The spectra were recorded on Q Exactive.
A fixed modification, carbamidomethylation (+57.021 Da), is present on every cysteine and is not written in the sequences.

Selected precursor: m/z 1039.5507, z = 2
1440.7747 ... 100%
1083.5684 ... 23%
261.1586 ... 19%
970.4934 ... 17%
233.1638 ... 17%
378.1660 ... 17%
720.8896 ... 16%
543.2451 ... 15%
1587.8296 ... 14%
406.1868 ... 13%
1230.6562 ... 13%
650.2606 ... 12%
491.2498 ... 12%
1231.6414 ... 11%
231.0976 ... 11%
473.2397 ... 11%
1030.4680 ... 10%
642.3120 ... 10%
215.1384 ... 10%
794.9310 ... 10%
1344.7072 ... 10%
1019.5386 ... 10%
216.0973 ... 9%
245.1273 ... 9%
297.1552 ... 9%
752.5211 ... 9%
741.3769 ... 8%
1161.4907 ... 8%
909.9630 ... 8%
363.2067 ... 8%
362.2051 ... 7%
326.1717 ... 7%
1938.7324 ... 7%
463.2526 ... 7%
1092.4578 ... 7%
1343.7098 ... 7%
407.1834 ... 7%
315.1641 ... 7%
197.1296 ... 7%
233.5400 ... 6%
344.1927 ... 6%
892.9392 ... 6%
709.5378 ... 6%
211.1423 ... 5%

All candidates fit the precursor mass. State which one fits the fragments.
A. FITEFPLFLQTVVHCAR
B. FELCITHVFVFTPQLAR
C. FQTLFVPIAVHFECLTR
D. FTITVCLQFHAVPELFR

A (FITEFPLFLQTVVHCAR).

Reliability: 99%
Explained peaks:
* 197.1296 = internal-IT-H2O
* 211.1423 = internal-PL
* 215.1384 = internal-IT
* 231.0976 = internal-TE
* 233.1638 = a2
* 245.1273 = internal-FP
* 261.1586 = b2
* 344.1927 = b3-H2O
* 362.2051 = b3
* 378.1660 = internal-TEF
* 406.1868 = y3
* 407.1834 = y3 isotope
* 463.2526 = a4
* 473.2397 = b4-H2O
* 491.2498 = b4
* 543.2451 = y4
* 642.3120 = y5
* 720.8896 = y12^2
* 741.3769 = y6
* 970.4934 = y8
* 1083.5684 = y9
* 1230.6562 = y10
* 1231.6414 = y10 isotope
* 1343.7098 = y11
* 1344.7072 = y11 isotope
* 1440.7747 = y12
* 1587.8296 = y13